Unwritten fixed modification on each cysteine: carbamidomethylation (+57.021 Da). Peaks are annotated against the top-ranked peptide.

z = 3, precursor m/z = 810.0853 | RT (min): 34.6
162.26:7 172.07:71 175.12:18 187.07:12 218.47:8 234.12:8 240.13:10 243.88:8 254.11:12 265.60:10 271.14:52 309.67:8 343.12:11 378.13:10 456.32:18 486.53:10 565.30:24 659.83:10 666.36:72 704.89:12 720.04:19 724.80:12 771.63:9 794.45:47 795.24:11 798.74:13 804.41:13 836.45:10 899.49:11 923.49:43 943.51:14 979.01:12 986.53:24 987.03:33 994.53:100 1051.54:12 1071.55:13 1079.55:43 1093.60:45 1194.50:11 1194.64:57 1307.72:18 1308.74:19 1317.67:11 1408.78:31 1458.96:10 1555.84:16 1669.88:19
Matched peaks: 175.12 y1 +R | 565.30 y4 +YLN | 666.36 y5 +T | 794.45 y6 +K | 923.49 y7 +E | 994.53 y8 +A | 1093.60 y9 +V | 1194.64 y10 +T | 1307.72 y11 +L | 1408.78 y12 +T | 704.89 y12²⁺ | 1555.84 y13 +F | 1669.88 y14 +N | 899.49 y15²⁺ +K | 986.53 y17²⁺ +SS | 1079.55 y19²⁺ +GE | 720.04 y19³⁺ | 172.07 b2 +NG | 271.14 b3 +V | 254.11 b3-NH3 | 804.41 p-NH3³⁺ | 187.07 int(GE) | 987.03 y17²⁺ iso1
Peptide: NGVGESSKNFTLTVAEKTYLNR - secure, 99%
Modified residues: none
Intensity explained: 74%
Bonds covered: 16 of 21
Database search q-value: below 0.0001
Protein: PKD domain containing protein (Fjoh_1873, A5FIR6)
Species: Flavobacterium johnsoniae
Measured neutral mass: 2427.234 Da
Stretches of unproven order: N1-G2, G4-E5, Y19-N21

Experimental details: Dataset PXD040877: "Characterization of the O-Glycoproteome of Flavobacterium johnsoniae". Sample origin: Flavobacterium johnsoniae UW101. Sample conditions: strain: UW101; extract: SDS-PAGE gel bands, trypsin digest. The enzyme used for digestion was trypsin. Instrument = Orbitrap Fusion Lumos.